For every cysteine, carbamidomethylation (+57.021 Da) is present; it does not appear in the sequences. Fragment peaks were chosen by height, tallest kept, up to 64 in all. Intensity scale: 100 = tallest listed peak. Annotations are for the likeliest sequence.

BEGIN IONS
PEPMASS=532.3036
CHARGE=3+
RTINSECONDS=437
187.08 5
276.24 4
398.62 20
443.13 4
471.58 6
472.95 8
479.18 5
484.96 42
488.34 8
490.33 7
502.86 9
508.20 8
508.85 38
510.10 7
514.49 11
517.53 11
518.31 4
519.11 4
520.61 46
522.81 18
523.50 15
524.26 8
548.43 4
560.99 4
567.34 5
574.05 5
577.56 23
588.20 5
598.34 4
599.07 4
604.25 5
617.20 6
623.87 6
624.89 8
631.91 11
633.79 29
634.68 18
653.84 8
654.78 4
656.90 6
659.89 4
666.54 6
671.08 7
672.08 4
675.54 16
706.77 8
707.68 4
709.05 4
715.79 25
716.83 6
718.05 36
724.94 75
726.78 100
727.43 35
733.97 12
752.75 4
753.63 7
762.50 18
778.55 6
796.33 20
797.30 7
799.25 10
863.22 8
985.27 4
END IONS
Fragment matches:
598.34: y(5)
796.33: y(7) +PT
398.62: y(7)²⁺
577.56: y(10)²⁺ +KTK
633.79: y(11)²⁺ +L
726.78: y(13)²⁺ +GE
484.96: y(13)³⁺
762.50: y(14)²⁺ +A
508.85: y(14)³⁺
799.25: b(8)
631.91: b(12)²⁺
675.54: b(13)²⁺ +S
724.94: b(14)²⁺ +V
624.89: y(11)-H2O²⁺
718.05: y(13)-H2O²⁺
715.79: b(14)-H2O²⁺
797.30: y(7) isotope
Rank 1: AAGELKTKPTQHSVK
Match confidence: almost certain, 99%
Runners-up: none in contention
Chemical formula: C69H119N21O22; Calculated mass: 1593.8839 Da; Mass error: +3.2 ppm; Matched intensity: 56%; Taxon: Trichococcus patagoniensis; Order not shown by the fragments: G3-E4, K6-K8, P9-T10, Q11-H12

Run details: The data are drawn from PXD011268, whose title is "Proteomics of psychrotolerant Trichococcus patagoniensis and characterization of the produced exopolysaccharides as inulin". Organism of origin: Trichococcus patagoniensis. Sample conditions: strain: DSM 18806T; material: cells; treatment: growth at 30 °C; extract: French press lysate, in-gel tryptic digest; fraction: gel slice a. Digestion of the proteins employed trypsin. For these measurements the instrument was LTQ Orbitrap and fragmentation was done by CID. The fragment scans are low resolution (about ±0.5 m/z).